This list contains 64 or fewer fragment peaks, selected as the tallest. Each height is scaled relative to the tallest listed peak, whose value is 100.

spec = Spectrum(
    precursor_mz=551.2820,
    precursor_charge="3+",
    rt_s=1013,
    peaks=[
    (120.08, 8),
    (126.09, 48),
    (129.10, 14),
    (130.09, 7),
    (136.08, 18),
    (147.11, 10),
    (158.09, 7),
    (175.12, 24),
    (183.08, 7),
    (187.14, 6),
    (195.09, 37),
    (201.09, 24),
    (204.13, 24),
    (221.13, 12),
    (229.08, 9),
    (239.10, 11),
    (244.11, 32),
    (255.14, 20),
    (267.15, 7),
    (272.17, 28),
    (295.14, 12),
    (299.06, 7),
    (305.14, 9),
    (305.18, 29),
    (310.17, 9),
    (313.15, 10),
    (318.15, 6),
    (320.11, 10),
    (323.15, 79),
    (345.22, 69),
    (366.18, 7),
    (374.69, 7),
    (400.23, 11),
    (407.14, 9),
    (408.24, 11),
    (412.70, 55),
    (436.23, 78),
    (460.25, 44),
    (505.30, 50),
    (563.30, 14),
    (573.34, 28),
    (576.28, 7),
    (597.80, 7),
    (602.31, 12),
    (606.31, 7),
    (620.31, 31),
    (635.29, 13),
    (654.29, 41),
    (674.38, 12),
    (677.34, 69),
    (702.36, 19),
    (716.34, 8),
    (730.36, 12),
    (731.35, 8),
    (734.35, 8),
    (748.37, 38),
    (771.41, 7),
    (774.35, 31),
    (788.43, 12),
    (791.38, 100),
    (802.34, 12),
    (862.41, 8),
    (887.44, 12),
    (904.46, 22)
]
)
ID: GHQIPSQINGGYQPR
Confidence in the match: firm
Cleavages seen: 12 of 14; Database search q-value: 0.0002; Species: Drosophila melanogaster; Neutral mass: 1650.824 Da; Order not shown by the fragments: G1-H2
Assignments: y7 791.38, b3 323.15, b4 436.23, y6 677.34, b7 748.37, b2 195.09, y7-NH3 774.35, b6 620.31, y2 272.17, y1 175.12, y8 904.46, y2-NH3 255.14, imm Y 136.08, y4 563.30, y8-NH3 887.44, b7-H2O 730.36, b6-H2O 602.31, internal-PSQ-H2O 295.14, a4 408.24, y3 400.23, internal-PSQ 313.15, b7-NH3++ 366.18, b5++ 267.15, y1-NH3 158.09, b7++ 374.69

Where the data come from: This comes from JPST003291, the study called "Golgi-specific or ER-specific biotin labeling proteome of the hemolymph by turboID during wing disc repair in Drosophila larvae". The sample is from Drosophila melanogaster. Sample conditions: material: larval hemolymph; genotype: fat body Mgat2-V5-TurboID (Golgi-targeted); treatment: wing disc ablation. The enzyme used for digestion was trypsin. Instrument: Q Exactive; fragmentation: HCD.